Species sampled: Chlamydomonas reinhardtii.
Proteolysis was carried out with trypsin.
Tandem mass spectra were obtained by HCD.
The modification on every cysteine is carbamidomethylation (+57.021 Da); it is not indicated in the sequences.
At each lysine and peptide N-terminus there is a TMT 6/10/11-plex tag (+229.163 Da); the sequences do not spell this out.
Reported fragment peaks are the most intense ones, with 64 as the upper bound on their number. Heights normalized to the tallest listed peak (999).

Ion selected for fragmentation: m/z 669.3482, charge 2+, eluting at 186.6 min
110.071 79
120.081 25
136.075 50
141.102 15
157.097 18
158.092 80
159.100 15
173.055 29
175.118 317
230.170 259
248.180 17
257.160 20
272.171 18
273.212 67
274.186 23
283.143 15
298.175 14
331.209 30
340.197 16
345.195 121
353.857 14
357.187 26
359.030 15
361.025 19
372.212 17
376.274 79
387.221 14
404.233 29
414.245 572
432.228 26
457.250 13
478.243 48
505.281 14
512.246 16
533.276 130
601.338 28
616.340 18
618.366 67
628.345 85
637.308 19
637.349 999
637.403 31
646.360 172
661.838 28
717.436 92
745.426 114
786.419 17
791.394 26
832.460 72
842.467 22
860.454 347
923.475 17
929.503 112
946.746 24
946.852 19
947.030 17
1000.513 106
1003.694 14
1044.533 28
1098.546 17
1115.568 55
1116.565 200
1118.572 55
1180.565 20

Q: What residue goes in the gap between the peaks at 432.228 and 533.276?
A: The spacing comes out at 101.048. That corresponds to threonine (T), residue mass 101.048.

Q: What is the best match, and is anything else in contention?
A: DSTLVDM[+15.9949]GVR, firm, 99%

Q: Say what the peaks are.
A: 158.092 y1-NH3+; 175.118 y1+; 230.170 intact tag; 257.160 y2-NH3+; 274.186 y2+; 331.209 y3+; 345.195 b1+; 404.233 a2+; 414.245 y4-CH4SO+; 432.228 b2+; 478.243 y4+; 505.281 a3+; 533.276 b3+; 618.366 a4+; 628.345 b4-H2O+; 637.349 precursor-CH4SO++; 646.360 b4+; 717.436 a5+; 745.426 b5+; 832.460 a6+; 842.467 y8-CH4SO+; 860.454 b6+; 929.503 y9-CH4SO+; 1000.513 b8-CH4SO+

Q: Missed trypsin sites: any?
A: No missed sites.

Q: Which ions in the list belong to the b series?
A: b1, b2, b3, b4, b5 and b6.